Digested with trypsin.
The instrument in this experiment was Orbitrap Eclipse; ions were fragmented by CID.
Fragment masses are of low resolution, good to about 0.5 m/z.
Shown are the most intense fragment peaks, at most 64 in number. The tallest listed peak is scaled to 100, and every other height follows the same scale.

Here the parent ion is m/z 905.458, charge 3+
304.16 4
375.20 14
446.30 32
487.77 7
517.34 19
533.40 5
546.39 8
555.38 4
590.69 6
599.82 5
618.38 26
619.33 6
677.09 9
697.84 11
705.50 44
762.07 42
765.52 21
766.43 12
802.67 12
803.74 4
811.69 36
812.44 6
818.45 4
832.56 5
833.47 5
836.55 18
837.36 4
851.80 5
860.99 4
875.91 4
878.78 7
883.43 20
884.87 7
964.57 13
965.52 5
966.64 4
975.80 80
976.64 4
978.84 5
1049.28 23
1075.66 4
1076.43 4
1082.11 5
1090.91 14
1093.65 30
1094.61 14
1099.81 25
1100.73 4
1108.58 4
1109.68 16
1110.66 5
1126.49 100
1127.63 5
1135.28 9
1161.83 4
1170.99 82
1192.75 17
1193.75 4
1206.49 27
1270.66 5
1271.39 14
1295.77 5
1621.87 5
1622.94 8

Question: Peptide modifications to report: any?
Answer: Yes, as follows: a TMTpro tag on the N-terminus and oxidation on M3.

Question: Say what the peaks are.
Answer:
304.16	y2 +ER
375.20	y3 +A
446.30	y4 +A
517.34	y5 +A
618.38	y6 +T
765.52	y7 +F
836.55	y8 +A
964.57	y9 +Q
1093.65	y10 +E
1192.75	y11 +V
533.40	b2 +(+304.21)-LD
1109.68	b8
1295.77	b10 +AD
677.09	b11^2 +G
705.50	b12^2 +G
762.07	b13^2 +L
1621.87	b14 +V
811.69	b14^2
975.80	b17^2 +EQA
1049.28	b18^2 +F
1099.81	b19^2 +T
1135.28	b20^2 +A
1170.99	b21^2 +A
1206.49	b22^2 +A
1270.66	b23^2 +E
818.45	y8-H2O
1075.66	y10-H2O
802.67	b14-H2O^2
1126.49	b20-H2O^2
1161.83	b21-H2O^2
619.33	y6 isotope
766.43	y7 isotope
837.36	y8 isotope
965.52	y9 isotope
1094.61	y10 isotope
1110.66	b8 isotope
1193.75	y11 isotope

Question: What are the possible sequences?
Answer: {"(+304.21)-LDM(+15.99)AGTTVADGGLVEQAFTAAAER": 0.99}

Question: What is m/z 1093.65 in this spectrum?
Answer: At m/z 1093.65 the ion is y10, which denotes the last 10 residues (EQAFTAAAER), charge 1+.

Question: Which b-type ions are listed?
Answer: b2, b8, b10, b11, b12, b13, b14, b17, b18, b19, b20, b21, b22 and b23.

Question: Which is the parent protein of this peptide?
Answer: Phosphonatase-like hydrolase (DEJ46_25335, A0A5P2B0Z1), residues 18 to 41.